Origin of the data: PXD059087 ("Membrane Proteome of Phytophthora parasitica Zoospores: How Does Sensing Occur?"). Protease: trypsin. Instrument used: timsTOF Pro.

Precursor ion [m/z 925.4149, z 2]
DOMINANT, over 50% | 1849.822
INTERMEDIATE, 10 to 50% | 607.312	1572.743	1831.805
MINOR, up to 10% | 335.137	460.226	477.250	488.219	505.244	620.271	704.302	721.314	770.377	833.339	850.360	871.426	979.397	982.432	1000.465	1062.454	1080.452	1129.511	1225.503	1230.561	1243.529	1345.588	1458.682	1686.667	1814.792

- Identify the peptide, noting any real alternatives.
  YNGGLDTEETYPYEAK - 0.99

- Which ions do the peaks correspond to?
  1849.822	precursor
607.312	y5
1345.588	y11
770.377	y6
871.426	y7
1000.465	y8
1230.561	y10
620.271	b6
1129.511	y9
1243.529	b11
850.360	b8
1225.503	b11-H2O
488.219	b5-NH3
721.314	b7
1080.452	b10
477.250	a5
979.397	b9
833.339	b8-NH3
505.244	b5
335.137	b3
1458.682	y12

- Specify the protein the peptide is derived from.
  Uncharacterized protein (AM588_10007454, A0A0W8DP33), residues 268 to 283 (other genes whose proteins hold it: 6).